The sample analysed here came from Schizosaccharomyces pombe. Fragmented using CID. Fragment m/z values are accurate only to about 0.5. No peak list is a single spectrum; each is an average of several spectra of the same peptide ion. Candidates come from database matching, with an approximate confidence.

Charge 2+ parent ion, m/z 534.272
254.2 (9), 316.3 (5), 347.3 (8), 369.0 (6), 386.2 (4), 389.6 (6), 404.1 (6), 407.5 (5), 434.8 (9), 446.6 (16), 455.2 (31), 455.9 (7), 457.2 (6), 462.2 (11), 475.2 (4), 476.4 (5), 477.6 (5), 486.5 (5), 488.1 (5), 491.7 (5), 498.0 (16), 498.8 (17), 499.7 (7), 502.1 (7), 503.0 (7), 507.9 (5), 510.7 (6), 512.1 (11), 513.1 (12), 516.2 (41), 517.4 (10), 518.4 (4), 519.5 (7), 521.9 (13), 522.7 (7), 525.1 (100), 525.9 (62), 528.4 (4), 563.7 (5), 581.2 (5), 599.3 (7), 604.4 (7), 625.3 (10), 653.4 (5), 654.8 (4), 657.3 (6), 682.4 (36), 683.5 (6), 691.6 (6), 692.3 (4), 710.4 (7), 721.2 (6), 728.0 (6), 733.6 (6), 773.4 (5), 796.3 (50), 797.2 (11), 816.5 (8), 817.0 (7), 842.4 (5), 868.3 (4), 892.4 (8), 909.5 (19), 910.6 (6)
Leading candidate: ASLNGYDSLK
How sure: 99%
Mods: none | Chemical formula: C46H74N12O17 | Bond coverage: 7 of 9 | Source protein: Uncharacterized protein C211.03 (SPBC211.03c, Q9P7R8) | Position in protein: 95-104 | Residues whose order the peaks leave open: S8-K10
Peak labels: y3 = 347.3; y4 = 462.2; y5 = 625.3; y6 = 682.4; y7 = 796.3; y8 = 909.5; y8++ = 455.2; y9++ = 498.8; b4 = 386.2; b7 = 721.2; y8-NH3 = 892.4; b3-H2O = 254.2; p-H2O++ = 525.1; y6 iso1 = 683.5; y7 iso1 = 797.2; y8 iso1 = 910.6